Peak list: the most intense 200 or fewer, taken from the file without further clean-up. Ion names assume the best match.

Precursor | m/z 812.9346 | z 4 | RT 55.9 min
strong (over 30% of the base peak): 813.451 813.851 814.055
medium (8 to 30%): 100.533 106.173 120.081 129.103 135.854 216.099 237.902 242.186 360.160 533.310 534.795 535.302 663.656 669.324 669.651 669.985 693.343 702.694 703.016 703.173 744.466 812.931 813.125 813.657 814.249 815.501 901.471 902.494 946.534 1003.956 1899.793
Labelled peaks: 120.081 imm(F), 129.103 y1-H2O, 242.186 b2, 360.160 internal-MDI, 669.324 b18+++, 744.466 y7, 812.931 precursor++++, 815.501 y8, 946.534 y9
First choice: LKAEMDIPVFHDDQHGTAVVVMAGLINSLK (tentative)

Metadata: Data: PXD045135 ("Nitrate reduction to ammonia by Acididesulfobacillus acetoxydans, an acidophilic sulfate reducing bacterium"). The sample analysed here came from Acididesulfobacillus acetoxydans. Sample conditions: strain: DSM 29876; material: cells; medium: anoxic basal medium with glycerol and yeast extract; time: mid-exponential phase; treatment: nitrate as electron acceptor (20 mM nitrate). The digesting enzyme was trypsin. Instrument: Orbitrap Exploris 480, HCD.